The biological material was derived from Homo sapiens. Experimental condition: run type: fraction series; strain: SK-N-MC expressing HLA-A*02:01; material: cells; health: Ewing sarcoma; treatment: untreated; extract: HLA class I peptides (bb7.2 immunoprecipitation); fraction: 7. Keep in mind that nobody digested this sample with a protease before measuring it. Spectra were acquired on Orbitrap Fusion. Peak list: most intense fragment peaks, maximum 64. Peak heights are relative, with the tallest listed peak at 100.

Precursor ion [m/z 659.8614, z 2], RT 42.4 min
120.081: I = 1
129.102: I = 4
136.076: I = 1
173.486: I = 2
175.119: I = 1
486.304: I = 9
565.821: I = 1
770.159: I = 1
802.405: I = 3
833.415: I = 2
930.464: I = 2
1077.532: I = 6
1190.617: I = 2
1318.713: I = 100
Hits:
1. KLFQSNDPTLR: confident
Formula: C58H95N17O18
Monoisotopic mass: 1317.7041 Da
Mass error: +3.1 ppm
Bond coverage: 6 of 10
Measured neutral mass: 1317.708 Da
Residues the ladder does not order: F3-Q4, S5-D7, T9-L10
Ion assignments: immonium F (120.081); y1 (175.119); y4 (486.304); y7 (802.405); b7 (833.415); b8 (930.464); y9 (1077.532); y10 (1190.617); p (1318.713)